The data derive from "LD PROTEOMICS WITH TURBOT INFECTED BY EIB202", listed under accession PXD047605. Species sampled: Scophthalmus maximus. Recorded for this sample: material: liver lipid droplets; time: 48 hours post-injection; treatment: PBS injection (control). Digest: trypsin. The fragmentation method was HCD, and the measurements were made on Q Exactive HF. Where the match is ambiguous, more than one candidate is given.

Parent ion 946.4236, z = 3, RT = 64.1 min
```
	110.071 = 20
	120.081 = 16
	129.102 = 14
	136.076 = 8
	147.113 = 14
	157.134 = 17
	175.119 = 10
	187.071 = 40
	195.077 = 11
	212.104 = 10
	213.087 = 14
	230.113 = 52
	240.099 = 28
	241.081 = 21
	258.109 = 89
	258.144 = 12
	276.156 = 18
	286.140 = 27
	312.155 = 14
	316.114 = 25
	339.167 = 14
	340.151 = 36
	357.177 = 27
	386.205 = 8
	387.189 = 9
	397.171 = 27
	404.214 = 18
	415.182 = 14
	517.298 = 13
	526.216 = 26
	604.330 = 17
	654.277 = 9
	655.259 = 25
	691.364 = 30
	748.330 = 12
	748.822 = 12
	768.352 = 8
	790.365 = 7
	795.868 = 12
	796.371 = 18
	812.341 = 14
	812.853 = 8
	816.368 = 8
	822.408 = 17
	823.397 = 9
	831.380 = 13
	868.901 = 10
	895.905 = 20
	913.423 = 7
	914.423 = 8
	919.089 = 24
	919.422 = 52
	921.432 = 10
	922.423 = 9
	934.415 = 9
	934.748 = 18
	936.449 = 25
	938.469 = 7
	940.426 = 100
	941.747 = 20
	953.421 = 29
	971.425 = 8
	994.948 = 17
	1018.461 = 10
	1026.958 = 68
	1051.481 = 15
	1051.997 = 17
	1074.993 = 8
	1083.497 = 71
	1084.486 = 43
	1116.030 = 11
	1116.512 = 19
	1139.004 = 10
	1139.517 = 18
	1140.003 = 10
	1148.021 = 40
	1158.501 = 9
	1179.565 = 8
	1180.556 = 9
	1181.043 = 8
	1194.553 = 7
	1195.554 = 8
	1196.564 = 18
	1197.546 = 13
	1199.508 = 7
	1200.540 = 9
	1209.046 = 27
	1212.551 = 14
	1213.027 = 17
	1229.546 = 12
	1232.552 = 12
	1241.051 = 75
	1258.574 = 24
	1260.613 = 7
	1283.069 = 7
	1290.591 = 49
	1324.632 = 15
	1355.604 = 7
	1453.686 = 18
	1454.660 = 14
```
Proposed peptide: QEVGEELFDEAHEQLM[Oxidation]NMSSLQEK
Confidence in the match: 99%
Modified residues: oxidation on M16
Molecular formula: C118H185N31O46S2
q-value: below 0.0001
Stretches of unproven order: Q1-E2, E6-L7, H12-E13, L15-M16
Assigned peaks: precursor-H2O³⁺ at 940.426; b2 at 258.109; y21²⁺ at 1241.051; y17²⁺ at 1026.958; y8-NH3 at 919.422; a2 at 230.113; y22²⁺ at 1290.591; y19²⁺ at 1148.021; internal GE at 187.071; b3-NH3 at 340.151; y6 at 691.364; y16²⁺ at 953.421; b2-H2O at 240.099; b3 at 357.177; y21-CH4SO²⁺ at 1209.046; b4-NH3 at 397.171; internal EVG at 286.140; b5-NH3 at 526.216; y8 at 936.449; internal GEE at 316.114; b6-NH3 at 655.259; b2-NH3 at 241.081; immonium H at 110.071; y15²⁺ at 895.905; y19-NH3²⁺ at 1139.517; y3 at 404.214; y2 at 276.156; y10 at 1196.564; y13²⁺ iso1 at 796.371; y7 at 822.408; y5 at 604.330; immonium F at 120.081; y11 at 1324.632; internal EVGE at 415.182; y1 at 147.113; b3-H2O at 339.167; y1-H2O at 129.102; y20²⁺ at 1212.551; y14²⁺ at 831.380; y4 at 517.298; y13²⁺ at 795.868; y2-H2O at 258.144; b11-H2O at 1229.546; b13-NH3²⁺ at 748.822; b13-H2O²⁺ at 748.330; y21-NH3²⁺ at 1232.552; y19-H2O²⁺ at 1139.004; b15-H2O²⁺ at 868.901; b10-H2O at 1158.501; b6-H2O at 654.277; y3-NH3 at 387.189; b7-NH3 at 768.352; b14-NH3²⁺ at 812.853; y3-H2O at 386.205; b8-H2O at 914.423; y18-NH3²⁺ at 1074.993